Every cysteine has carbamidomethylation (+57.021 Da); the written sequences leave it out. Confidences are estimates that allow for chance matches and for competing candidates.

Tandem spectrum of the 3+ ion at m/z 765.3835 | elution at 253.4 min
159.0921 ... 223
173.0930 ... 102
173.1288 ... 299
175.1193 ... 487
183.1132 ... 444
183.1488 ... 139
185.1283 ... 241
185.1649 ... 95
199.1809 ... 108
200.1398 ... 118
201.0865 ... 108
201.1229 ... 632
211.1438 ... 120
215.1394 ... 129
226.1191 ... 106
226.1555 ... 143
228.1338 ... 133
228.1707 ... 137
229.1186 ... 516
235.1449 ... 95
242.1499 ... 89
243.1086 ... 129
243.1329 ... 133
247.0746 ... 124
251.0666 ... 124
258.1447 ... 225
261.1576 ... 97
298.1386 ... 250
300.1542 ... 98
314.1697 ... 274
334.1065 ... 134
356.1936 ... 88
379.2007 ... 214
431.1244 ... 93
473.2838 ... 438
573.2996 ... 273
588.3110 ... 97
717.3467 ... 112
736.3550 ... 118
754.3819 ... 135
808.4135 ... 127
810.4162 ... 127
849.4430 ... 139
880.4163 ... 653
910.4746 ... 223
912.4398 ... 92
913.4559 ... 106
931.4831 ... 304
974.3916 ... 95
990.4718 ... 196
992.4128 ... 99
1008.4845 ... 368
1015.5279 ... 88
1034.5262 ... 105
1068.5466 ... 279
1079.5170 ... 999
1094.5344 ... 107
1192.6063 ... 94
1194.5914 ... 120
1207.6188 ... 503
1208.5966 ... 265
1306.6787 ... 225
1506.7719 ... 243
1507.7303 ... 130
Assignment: LDMDSIIAEVKAQYEDIANR (confidence 0.99)
Intensity explained: 54%; Bond coverage: 13 of 19; From protein: Keratin, type II cytoskeletal 8 (KRT8, P05787); Position in protein: 254-273; Organism: Homo sapiens; Neutral mass: 2293.129 Da
Fragment matches:
175.1193 y1+
473.2838 y4+
588.3110 y5+
717.3467 y6+
880.4163 y7+
1008.4845 y8+
1079.5170 y9+
1207.6188 y10+
1306.6787 y11+
1506.7719 y13+
810.4162 y14++
910.4746 y16++
229.1186 b2+
990.4718 y8-H2O+
201.1229 a2+
173.0930 internal AE-CO
185.1283 internal IA
200.1398 internal KA
201.0865 internal AE
228.1707 internal VK
247.0746 internal DM
300.1542 internal AEV
314.1697 internal IAE
334.1065 internal MDS

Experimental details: The material is from Homo sapiens. Sample details: material: colon mucosa biopsy; clinical group: rheumatoid arthritis, gastrointestinal healthy; method: label-free LC-MS/MS, Q Exactive Plus, positive DDA. Fragmentation | HCD.